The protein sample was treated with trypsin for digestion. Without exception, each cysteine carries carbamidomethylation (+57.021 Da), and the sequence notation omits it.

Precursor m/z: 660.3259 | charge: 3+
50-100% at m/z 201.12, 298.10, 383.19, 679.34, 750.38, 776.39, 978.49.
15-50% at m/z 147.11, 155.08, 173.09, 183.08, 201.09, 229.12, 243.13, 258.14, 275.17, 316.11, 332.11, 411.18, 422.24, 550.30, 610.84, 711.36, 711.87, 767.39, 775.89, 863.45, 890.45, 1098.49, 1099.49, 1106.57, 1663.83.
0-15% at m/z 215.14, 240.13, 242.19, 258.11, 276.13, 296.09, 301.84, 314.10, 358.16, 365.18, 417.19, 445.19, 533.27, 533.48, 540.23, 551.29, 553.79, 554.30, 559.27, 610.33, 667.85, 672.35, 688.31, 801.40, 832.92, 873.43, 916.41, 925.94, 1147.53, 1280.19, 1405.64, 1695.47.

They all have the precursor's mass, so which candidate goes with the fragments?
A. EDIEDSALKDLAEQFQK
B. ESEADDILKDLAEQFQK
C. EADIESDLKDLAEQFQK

Pick C, EADIESDLKDLAEQFQK. Counting the matched b and y ions gives 11 for A, 10 for B and 16 for C.

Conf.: 99%
Explained peaks:
- 275.17: y2
- 422.24: y3
- 550.30: y4
- 679.34: y5
- 750.38: y6
- 863.45: y7
- 978.49: y8
- 1106.57: y9
- 553.79: y9²⁺
- 610.33: y10²⁺
- 667.85: y11²⁺
- 711.36: y12²⁺
- 775.89: y13²⁺
- 1663.83: y14
- 201.09: b2
- 316.11: b3
- 258.14: y2-NH3
- 533.27: y4-NH3
- 183.08: b2-H2O
- 298.10: b3-H2O
- 411.18: b4-H2O
- 540.23: b5-H2O
- 1098.49: b10-H2O
- 1099.49: b10-NH3
- 173.09: a2
- 201.12: internal-DI-CO
- 215.14: internal-IE-CO
- 229.12: internal-DI
- 242.19: internal-LK
- 243.13: internal-IE
- 276.13: internal-QF
- 314.10: internal-ESD-H2O
- 332.11: internal-ESD
- 358.16: internal-DIE
- 445.19: internal-DIES